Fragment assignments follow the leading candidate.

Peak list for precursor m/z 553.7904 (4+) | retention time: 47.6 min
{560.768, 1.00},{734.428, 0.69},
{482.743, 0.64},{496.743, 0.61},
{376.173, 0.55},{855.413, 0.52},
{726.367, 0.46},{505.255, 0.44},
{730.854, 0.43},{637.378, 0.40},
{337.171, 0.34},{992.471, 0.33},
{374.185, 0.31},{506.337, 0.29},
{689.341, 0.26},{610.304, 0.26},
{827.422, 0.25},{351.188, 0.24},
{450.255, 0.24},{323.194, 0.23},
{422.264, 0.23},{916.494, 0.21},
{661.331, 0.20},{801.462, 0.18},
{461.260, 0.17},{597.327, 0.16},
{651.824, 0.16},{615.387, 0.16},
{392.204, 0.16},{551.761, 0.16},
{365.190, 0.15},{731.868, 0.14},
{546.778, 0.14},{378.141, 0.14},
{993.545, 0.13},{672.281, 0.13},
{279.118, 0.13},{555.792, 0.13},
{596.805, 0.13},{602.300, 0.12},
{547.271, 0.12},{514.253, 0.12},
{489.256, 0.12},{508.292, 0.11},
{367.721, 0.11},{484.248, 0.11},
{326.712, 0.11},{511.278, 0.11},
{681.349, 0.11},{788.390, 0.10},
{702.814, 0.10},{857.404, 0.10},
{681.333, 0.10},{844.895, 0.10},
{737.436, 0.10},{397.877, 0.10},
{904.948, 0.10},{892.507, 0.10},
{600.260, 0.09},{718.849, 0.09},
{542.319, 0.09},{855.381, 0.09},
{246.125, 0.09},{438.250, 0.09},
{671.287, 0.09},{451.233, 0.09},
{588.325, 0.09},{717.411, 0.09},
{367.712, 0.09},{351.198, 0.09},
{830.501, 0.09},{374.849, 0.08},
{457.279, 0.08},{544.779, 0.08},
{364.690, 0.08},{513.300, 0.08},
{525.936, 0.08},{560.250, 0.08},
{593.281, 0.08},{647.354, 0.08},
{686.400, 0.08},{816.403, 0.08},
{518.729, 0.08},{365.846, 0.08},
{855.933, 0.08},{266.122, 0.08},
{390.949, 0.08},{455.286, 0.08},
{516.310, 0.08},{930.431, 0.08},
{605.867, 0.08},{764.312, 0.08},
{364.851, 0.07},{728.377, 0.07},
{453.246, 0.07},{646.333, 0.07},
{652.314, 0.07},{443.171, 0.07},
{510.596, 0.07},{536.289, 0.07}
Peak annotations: 279.118 = int MF | 323.194 = a_3 | 351.188 = b_3 | 367.721 = y_6^2 | 374.185 = b_9^3 | 392.204 = int MFI | 422.264 = a_4 | 450.255 = b_4 | 453.246 = y_12^3 | 489.256 = int PMFI | 496.743 = b_8^2 | 506.337 = y_4 | 525.936 = b_14^3 | 551.761 = b_9-H2O^2 | 560.768 = b_9^2 | 588.325 = int PMFIV | 597.327 = b_5 | 610.304 = b_10^2 | 637.378 = y_5 | 651.824 = b_11-H2O^2 | 652.314 = b_11-NH3^2 | 689.341 = b_12^2 | 717.411 = y_6-NH3 | 726.367 = b_6 | 730.854 = b_13-H2O^2 | 734.428 = y_6 | 788.390 = b_14^2 | 827.422 = a_7 | 844.895 = b_15-H2O^2 | 855.413 = b_7 | 892.507 = y_8 | 992.471 = b_8 | 993.545 = y_9
Best hit: RGHVFEEHQVTGTPMFIVK
Probability correct: 99%
Modifications: none
Explained intensity: 51%
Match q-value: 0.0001
Neutral mass: 2211.132 Da
Residues the ladder does not order: R1-H3, F16-K19

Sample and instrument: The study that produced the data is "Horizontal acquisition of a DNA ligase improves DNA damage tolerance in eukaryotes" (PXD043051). The sample material stems from Adineta vaga. Proteins were cut into peptides with trypsin. The mass spectrometer was timsTOF Pro.